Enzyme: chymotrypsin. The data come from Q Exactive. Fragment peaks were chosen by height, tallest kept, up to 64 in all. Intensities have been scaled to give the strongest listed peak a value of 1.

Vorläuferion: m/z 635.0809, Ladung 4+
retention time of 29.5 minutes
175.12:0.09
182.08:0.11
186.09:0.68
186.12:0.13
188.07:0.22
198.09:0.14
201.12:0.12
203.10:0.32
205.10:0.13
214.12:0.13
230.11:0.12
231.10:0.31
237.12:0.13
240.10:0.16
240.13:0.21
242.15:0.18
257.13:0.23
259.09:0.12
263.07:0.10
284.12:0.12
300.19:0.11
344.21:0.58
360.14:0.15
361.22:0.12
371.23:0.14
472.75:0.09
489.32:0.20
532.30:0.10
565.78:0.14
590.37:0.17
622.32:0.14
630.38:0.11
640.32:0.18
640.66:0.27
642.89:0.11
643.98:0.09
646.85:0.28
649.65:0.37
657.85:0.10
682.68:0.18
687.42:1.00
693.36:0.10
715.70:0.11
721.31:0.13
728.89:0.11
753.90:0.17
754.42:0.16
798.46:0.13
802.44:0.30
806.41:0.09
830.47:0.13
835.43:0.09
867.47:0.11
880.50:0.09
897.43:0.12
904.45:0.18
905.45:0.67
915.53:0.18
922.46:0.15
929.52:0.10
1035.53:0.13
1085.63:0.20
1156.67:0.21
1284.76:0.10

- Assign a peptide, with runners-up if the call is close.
  NAATEEYVDM[Oxidation]IKAGIIDPTKVSR (confidence 99%)

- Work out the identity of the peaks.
  175.12 y1+; 186.09 b2+; 240.10 b3-NH3+; 242.15 int. AGI; 257.13 b3+; 344.21 y6++; 360.14 int. TEE; 361.22 y3+; 489.32 y4+; 590.37 y5+; 642.89 y12++; 687.42 y6+; 798.46 y15-CH4SO++; 802.44 y7+; 830.47 y15++; 915.53 y8+; 1085.63 y10+; 1156.67 y11+; 1284.76 y12+

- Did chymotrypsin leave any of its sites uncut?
  The peptide has 1, after Y7.